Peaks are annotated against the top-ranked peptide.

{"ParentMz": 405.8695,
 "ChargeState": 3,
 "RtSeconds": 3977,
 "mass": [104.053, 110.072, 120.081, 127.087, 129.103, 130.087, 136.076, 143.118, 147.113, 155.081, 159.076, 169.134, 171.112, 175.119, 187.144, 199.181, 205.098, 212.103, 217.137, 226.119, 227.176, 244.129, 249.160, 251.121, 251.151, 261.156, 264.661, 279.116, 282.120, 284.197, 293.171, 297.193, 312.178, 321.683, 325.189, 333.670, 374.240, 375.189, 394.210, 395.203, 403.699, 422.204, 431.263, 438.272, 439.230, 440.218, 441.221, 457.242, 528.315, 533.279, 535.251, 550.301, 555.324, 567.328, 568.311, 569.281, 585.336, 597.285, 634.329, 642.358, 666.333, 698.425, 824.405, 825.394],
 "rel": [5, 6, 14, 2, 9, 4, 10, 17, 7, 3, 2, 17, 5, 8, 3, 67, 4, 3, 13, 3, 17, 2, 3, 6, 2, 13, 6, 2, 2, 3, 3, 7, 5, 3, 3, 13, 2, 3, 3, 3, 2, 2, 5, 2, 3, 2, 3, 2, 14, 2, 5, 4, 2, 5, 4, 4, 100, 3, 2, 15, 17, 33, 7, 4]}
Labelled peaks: 175.12: y1 +R, 312.18: y2 +H, 441.22: y3 +E, 569.28: y4 +Q, 666.33: y5 +P, 333.67: y5++, 824.41: y7 +GT, 375.19: y6-H2O++, 403.70: y7-H2O++, 217.14: a2, 104.05: imm M, 110.07: imm H, 120.08: imm F
Candidate peptides:
- IMFGTPQEHR, 90%
Chemical formula: C53H82N16O15S
Matched intensity: 18%
Peptide ends: one end was not made by the enzyme
Residues the ladder does not order: I1-F3, G4-T5

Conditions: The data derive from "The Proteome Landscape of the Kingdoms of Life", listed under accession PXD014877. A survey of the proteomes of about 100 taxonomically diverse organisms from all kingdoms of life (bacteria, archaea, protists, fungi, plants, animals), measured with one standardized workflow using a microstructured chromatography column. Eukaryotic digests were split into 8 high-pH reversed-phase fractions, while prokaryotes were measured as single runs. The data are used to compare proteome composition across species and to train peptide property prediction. Cleaved with trypsin. Note that the data were acquired on Q Exactive with HCD fragmentation.